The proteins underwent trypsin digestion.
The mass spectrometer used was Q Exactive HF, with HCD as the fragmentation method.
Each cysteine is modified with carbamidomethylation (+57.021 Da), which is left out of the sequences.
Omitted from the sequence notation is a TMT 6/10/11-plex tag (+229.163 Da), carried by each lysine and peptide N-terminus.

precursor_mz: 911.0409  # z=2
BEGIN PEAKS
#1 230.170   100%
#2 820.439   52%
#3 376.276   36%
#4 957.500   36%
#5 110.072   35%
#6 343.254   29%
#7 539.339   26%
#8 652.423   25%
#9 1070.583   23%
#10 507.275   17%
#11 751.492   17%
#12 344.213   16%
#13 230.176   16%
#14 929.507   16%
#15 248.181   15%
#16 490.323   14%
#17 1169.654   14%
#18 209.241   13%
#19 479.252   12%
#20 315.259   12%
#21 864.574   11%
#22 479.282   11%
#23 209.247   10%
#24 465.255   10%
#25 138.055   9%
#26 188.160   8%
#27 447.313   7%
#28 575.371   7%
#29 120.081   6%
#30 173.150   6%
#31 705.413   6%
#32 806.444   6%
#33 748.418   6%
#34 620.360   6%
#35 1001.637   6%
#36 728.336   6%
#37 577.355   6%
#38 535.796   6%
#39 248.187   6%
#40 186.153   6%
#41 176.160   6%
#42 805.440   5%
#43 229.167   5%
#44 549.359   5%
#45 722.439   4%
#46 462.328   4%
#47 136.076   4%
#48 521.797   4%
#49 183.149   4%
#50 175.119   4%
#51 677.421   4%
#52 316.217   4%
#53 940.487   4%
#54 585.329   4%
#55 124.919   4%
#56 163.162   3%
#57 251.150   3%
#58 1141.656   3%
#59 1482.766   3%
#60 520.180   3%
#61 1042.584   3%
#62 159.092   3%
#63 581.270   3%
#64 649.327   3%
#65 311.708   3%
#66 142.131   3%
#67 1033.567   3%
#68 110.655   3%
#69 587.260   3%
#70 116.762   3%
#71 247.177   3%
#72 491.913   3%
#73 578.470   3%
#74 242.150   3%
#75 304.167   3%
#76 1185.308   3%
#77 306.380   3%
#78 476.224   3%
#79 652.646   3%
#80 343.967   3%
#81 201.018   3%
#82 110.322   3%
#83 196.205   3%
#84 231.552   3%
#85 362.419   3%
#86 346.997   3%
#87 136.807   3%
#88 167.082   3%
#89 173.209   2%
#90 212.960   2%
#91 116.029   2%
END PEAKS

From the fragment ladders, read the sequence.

The neutral mass of the precursor (m/z 911.0409, 2+) is 1820.067 Da.

The y ladder begins at 19.018 (water plus a proton) and is read from the C-terminus:
y1 376.276: +357.258 = K(+229.16)
y2 539.339: +163.063 = Y
y3 652.423: +113.084 = L/I
y4 751.492: +99.069 = V
y5 864.574: +113.082 = L/I
y6 1001.637: +137.063 = H
What remains between the final y ion and the whole peptide (MH+)? 819.44 = an unresolved gap

b series | from N-terminus | start H+ (1.007):
b1 343.254: +342.247 = L/I with the terminal +229.16
b2 490.323: +147.069 = F
b3 577.355: +87.032 = S
b4 705.413: +128.058 = Q
b5 820.439: +115.026 = D
b6 957.500: +137.061 = H
b7 1070.583: +113.083 = L/I
b8 1169.654: +99.071 = V
Between the last b ion and the whole peptide (MH+ - H2O): 633.41 = an unresolved gap

LFSQDHLVIYK matches; calculated mass 1820.060 Da. Note that the steps do not separate L from I.

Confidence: firm
Identified fragments: 110.07 -> immonium H | 120.08 -> immonium F | 136.08 -> immonium Y | 230.17 -> cleaved tag | 251.15 -> int(HL) | 315.26 -> a1 | 343.25 -> b1 | 376.28 -> y1 | 462.33 -> a2 | 479.25 -> b6++ | 490.32 -> b2 | 535.80 -> b7++ | 539.34 -> y2 | 549.36 -> a3 | 577.36 -> b3 | 585.33 -> b8++ | 652.42 -> y3 | 677.42 -> a4 | 705.41 -> b4 | 751.49 -> y4 | 820.44 -> b5 | 864.57 -> y5 | 929.51 -> a6 | 957.50 -> b6 | 1001.64 -> y6 | 1042.58 -> a7 | 1070.58 -> b7 | 1141.66 -> a8 | 1169.65 -> b8